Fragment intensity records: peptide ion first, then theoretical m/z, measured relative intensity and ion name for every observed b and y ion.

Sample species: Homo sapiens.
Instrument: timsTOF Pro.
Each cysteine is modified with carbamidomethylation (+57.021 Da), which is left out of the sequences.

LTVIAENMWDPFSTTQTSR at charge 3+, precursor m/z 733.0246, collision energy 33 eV
296.656 (100.0) "y5++"
427.292 (79.3) "b4"
491.257 (77.2) "y4"
512.757 (78.3) "y9++"
592.305 (57.6) "y5"
693.353 (40.2) "y6"
780.385 (64.1) "y7"
872.455 (72.8) "b8"
1024.506 (60.9) "y9"
1139.533 (13.0) "y10"
1173.561 (45.7) "b10"

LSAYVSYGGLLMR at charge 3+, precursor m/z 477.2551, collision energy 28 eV
306.159 (37.1) "y2"
419.243 (80.7) "y3"
435.224 (57.9) "b4"
532.328 (46.4) "y4"
589.349 (100.0) "y5"
621.324 (49.3) "b6"
646.370 (75.7) "y6"
809.434 (57.9) "y7"
896.466 (22.9) "y8"
898.430 (28.6) "b9"
995.534 (62.8) "y9"

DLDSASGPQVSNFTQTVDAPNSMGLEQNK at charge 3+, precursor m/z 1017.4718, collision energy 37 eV
229.118 (51.5) "b2"
261.156 (45.0) "y2"
344.145 (62.5) "b3"
389.214 (58.5) "y3"
431.177 (27.5) "b4"
502.214 (76.6) "b5"
518.257 (71.3) "y4"
559.269 (80.7) "y10++"
589.246 (33.3) "b6"
594.788 (47.9) "y11++"
631.341 (10.5) "y5"
646.268 (32.7) "b7"
652.301 (35.1) "y12++"
688.362 (75.4) "y6"
701.835 (63.1) "y13++"
743.321 (42.1) "b8"
752.359 (98.8) "y14++"
816.388 (68.4) "y15++"
819.403 (56.2) "y7"
866.912 (67.2) "y16++"
871.379 (52.1) "b9"
906.435 (34.5) "y8"
940.446 (40.9) "y17++"
970.448 (57.3) "b10"
1020.478 (32.7) "y9"
1040.984 (52.1) "y19++"
1057.480 (26.9) "b11"
1117.531 (100.0) "y10"
1171.523 (31.6) "b12"
1188.568 (20.5) "y11"
1203.074 (24.6) "y22++"
1231.584 (19.9) "y23++"
1275.100 (25.1) "y24++"
1303.595 (43.3) "y12"
1310.619 (37.4) "y25++"
1318.591 (32.2) "b13"
1402.663 (15.8) "y13"
1419.639 (20.5) "b14"
1503.711 (19.3) "y14"
1648.745 (17.5) "b16"

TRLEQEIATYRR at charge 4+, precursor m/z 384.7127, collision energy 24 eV
258.156 (31.6) "b2"
298.169 (60.4) "y4++"
333.688 (54.8) "y5++"
371.240 (59.3) "b3"
379.196 (59.9) "b6++"
390.230 (100.0) "y6++"
454.751 (55.4) "y7++"
500.283 (61.6) "b4"
518.780 (52.0) "y8++"
583.302 (31.6) "y9++"
628.341 (58.7) "b5"
666.368 (43.5) "y5"
757.384 (45.2) "b6"

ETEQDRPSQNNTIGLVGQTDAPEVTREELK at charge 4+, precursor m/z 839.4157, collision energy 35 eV
360.140 (36.4) "b3"
536.239 (100.0) "b9++"
586.320 (79.2) "y10++"
643.833 (64.3) "y11++"
650.282 (53.2) "b11++"
700.805 (58.4) "b12++"
757.348 (39.0) "b13++"
758.386 (49.3) "y13++"
759.327 (30.5) "b6"
775.431 (44.2) "y6"
785.858 (84.4) "b14++"
786.897 (52.0) "y14++"
836.431 (53.9) "y15++"
921.484 (51.3) "y17++"
943.412 (18.8) "b8"
978.026 (47.4) "y18++"
1028.550 (34.4) "y19++"
1034.998 (19.5) "b19++"
1071.470 (39.0) "b9"
1100.595 (33.8) "y9"
1171.632 (35.1) "y10"
1286.659 (27.3) "y11"
1387.706 (29.9) "y12"

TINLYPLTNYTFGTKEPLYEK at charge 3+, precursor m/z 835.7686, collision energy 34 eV
215.139 (2.7) "b2"
276.155 (4.0) "y2"
329.182 (26.2) "b3"
439.219 (6.0) "y3"
442.266 (44.7) "b4"
504.274 (1.7) "y8++"
532.785 (3.2) "y9++"
552.303 (1.8) "y4"
605.329 (20.6) "b5"
606.319 (4.3) "y10++"
649.356 (12.8) "y5"
656.843 (1.6) "y11++"
702.382 (2.9) "b6"
738.374 (3.1) "y12++"
778.398 (4.3) "y6"
795.396 (6.6) "y13++"
815.466 (4.6) "b7"
845.920 (8.8) "y14++"
864.454 (1.9) "b15++"
902.462 (7.1) "y15++"
906.493 (3.7) "y7"
916.514 (1.0) "b8"
950.988 (100.0) "y16++"
977.501 (1.8) "b17++"
1007.541 (2.2) "y8"
1032.520 (29.5) "y17++"
1034.043 (6.5) "b18++"
1064.562 (4.7) "y9"
1089.062 (4.9) "y18++"
1146.083 (18.0) "y19++"
1180.096 (1.2) "b20++"
1193.620 (1.1) "b10"
1202.625 (2.2) "y20++"
1211.631 (1.6) "y10"
1294.668 (1.6) "b11"
1312.678 (2.1) "y11"
1475.742 (2.6) "y12"
1589.785 (0.7) "y13"
1690.832 (0.3) "y14"

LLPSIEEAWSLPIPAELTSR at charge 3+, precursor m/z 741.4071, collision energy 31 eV
227.175 (81.5) "b2"
363.199 (100.0) "y3"
492.280 (34.0) "y9++"
676.362 (57.3) "y6"
773.415 (74.8) "y7"
886.499 (48.5) "y8"
983.552 (65.0) "y9"
1126.578 (23.3) "b10"

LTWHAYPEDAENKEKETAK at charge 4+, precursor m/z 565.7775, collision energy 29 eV
386.692 (77.1) "b6++"
448.240 (64.2) "y4"
474.261 (25.7) "y8++"
538.277 (22.0) "b4"
574.301 (68.8) "y10++"
576.335 (79.8) "y5"
609.314 (78.0) "b5"
631.815 (96.3) "y11++"
696.336 (86.2) "y12++"
705.378 (49.5) "y6"
744.862 (82.6) "y13++"
772.378 (100.0) "b6"
826.394 (48.6) "y14++"
861.913 (69.7) "y15++"
869.430 (51.4) "b7"

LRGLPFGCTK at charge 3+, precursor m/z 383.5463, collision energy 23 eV
248.160 (59.2) "y2"
270.192 (85.8) "b2"
327.214 (76.7) "b3"
355.171 (98.3) "y6++"
408.191 (60.8) "y3"
440.298 (74.2) "b4"
465.213 (65.0) "y4"
612.281 (84.2) "y5"
709.334 (100.0) "y6"

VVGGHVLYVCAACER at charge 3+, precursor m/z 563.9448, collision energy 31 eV
304.162 (27.7) "y2"
383.652 (85.8) "y6++"
450.246 (64.5) "b5"
464.192 (97.4) "y3"
535.229 (67.7) "y4"
549.314 (43.2) "b6"
606.266 (51.6) "y5"
662.398 (41.3) "b7"
689.324 (61.3) "y11++"
766.297 (61.3) "y6"
795.879 (51.6) "y14++"
825.462 (40.0) "b8"
865.365 (100.0) "y7"
924.530 (34.8) "b9"
1155.598 (23.2) "b11"

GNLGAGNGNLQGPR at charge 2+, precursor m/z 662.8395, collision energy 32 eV
272.172 (46.2) "y2"
285.156 (59.7) "b3"
329.193 (64.7) "y3"
342.177 (27.7) "b4"
413.214 (35.7) "b5"
457.252 (100.0) "y4"
470.236 (25.6) "b6"
570.336 (45.4) "y5"
584.279 (13.9) "b7"
684.379 (43.7) "y6"
741.400 (77.7) "y7"
755.343 (29.4) "b9"
855.443 (57.6) "y8"
868.427 (20.2) "b10"
912.465 (89.9) "y9"
983.502 (31.9) "y10"
996.486 (29.4) "b11"
1040.523 (66.8) "y11"
1153.607 (39.1) "y12"

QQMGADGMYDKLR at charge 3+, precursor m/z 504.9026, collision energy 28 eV
257.124 (39.9) "b2"
288.203 (38.0) "y2"
388.165 (7.0) "b3"
413.218 (53.8) "y6++"
416.298 (32.3) "y3"
441.729 (100.0) "y7++"
445.186 (62.0) "b4"
499.242 (40.5) "y8++"
531.325 (73.4) "y4"
534.761 (45.6) "y9++"
563.271 (37.4) "y10++"
613.252 (53.8) "b11++"
628.792 (72.2) "y11++"
631.250 (24.0) "b6"
688.272 (50.0) "b7"
692.821 (87.4) "y12++"
694.388 (87.4) "y5"
825.429 (36.1) "y6"
882.450 (37.4) "y7"
997.477 (26.0) "y8"
1068.514 (14.6) "y9"
1125.536 (17.1) "y10"

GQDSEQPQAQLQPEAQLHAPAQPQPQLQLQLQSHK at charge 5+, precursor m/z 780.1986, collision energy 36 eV
301.114 (100.0) "b3"
371.204 (41.7) "y3"
388.146 (70.1) "b4"
499.262 (80.6) "y4"
517.189 (47.9) "b5"
547.819 (90.3) "y9++"
611.849 (48.6) "y10++"
612.346 (50.0) "y5"
645.247 (50.7) "b6"
660.375 (52.8) "y11++"
724.404 (45.8) "y12++"
740.405 (75.7) "y6"
772.931 (63.2) "y13++"
853.489 (51.4) "y7"
870.359 (45.1) "b8"
921.005 (29.9) "y16++"
941.396 (60.4) "b9"
981.548 (63.9) "y8"
1069.454 (34.0) "b10"
1094.632 (22.2) "y9"
1145.624 (15.3) "y20++"
1182.539 (31.9) "b11"
1319.743 (40.3) "y11"

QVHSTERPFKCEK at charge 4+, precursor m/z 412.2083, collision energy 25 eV
436.186 (57.7) "y3"
482.755 (60.0) "y7++"
541.773 (70.0) "b9++"
547.277 (100.0) "y8++"
564.281 (63.1) "y4"
597.800 (33.8) "y9++"
711.349 (44.6) "y5"